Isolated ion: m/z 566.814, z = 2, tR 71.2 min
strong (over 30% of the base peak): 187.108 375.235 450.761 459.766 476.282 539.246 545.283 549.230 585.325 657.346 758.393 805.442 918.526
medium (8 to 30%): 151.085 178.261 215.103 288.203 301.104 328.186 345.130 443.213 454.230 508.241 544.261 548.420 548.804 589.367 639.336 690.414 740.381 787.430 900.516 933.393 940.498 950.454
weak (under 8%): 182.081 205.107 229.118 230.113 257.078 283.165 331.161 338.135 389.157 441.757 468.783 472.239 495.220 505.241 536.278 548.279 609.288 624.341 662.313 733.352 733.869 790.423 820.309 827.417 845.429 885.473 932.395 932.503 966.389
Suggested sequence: DVIDTLTSLR
Conf.: 99%
Modifications: none | Molecular formula: C48H85N13O18 | Intensity explained: 61% | Bonds covered: 7 of 9 | Protein match: Retrotransposon Gag-like protein 6 (RTL6, Q6ICC9) | Species: Homo sapiens | Neutral mass: 1131.613 Da | Order taken from the database: D1-V2, L9-R10
Ions assigned: 187.108 a2 | 215.103 b2 | 229.118 internal ID | 288.203 y2 | 328.186 b3 | 375.235 y3 | 443.213 b4 | 450.761 y8-H2O(2+) | 459.766 y8(2+) | 476.282 y4 | 544.261 b5 | 589.367 y5 | 639.336 b6-H2O | 657.346 b6 | 690.414 y6 | 740.381 b7-H2O | 758.393 b7 | 787.430 y7-H2O | 805.442 y7 | 827.417 b8-H2O | 845.429 b8 | 900.516 y8-H2O | 918.526 y8 | 940.498 b9-H2O

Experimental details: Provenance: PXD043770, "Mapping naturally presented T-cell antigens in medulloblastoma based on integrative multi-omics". organism=Homo sapiens. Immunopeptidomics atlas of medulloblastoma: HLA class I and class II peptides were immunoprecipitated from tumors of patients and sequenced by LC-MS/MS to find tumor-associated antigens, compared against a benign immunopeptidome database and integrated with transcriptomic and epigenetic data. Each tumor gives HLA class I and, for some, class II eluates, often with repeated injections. Experimental condition: material: brain tumor tissue; clinical group: medulloblastoma; extract: HLA class I immunoprecipitation (W6/32). Data were acquired on peptides that had not been treated with a protease. Instrument: Orbitrap Fusion Lumos; fragmentation: CID.